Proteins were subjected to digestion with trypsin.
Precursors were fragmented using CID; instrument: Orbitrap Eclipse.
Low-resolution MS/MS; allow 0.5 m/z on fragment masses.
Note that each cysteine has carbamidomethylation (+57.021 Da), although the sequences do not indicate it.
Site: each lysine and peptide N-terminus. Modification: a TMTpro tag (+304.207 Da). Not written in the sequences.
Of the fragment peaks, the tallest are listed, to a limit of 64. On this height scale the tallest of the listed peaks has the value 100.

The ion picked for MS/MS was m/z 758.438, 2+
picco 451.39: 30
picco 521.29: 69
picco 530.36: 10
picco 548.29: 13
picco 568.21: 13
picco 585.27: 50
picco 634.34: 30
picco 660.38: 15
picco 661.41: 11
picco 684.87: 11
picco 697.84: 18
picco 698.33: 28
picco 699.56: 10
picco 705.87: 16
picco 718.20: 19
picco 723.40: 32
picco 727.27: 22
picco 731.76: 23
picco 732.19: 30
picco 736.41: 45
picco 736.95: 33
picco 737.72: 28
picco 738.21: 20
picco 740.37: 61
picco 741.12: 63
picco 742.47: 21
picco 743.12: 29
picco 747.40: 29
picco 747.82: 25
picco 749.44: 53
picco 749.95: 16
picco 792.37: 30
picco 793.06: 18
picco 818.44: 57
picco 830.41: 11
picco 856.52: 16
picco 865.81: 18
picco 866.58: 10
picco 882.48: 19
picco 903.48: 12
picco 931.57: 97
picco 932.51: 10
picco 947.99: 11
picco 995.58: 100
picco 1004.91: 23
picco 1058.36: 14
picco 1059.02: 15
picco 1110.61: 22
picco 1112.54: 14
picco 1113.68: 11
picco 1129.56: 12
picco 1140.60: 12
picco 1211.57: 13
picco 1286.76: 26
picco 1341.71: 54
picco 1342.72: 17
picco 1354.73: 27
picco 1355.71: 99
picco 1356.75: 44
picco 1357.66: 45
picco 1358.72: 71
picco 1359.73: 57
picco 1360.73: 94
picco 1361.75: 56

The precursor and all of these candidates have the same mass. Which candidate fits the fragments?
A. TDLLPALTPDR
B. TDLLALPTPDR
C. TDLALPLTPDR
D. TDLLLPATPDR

Answer B: TDLLALPTPDR. The b and y ion matches total 8 for A, 12 for B, 10 for C and 8 for D.

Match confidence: confident
Ion assignments: y9+ 995.58, b6+ 931.57, b2+ 521.29, b5+ 818.44, b10+ 1341.71, parent-H2O++ 749.44, y5+ 585.27, b3+ 634.34, b4+ 747.40, y6+ 698.33, y10+ 1110.61, y8+ 882.48, b10+ M+1 1342.72, y5-NH3+ 568.21, b8+ 1129.56, b6+ M+1 932.51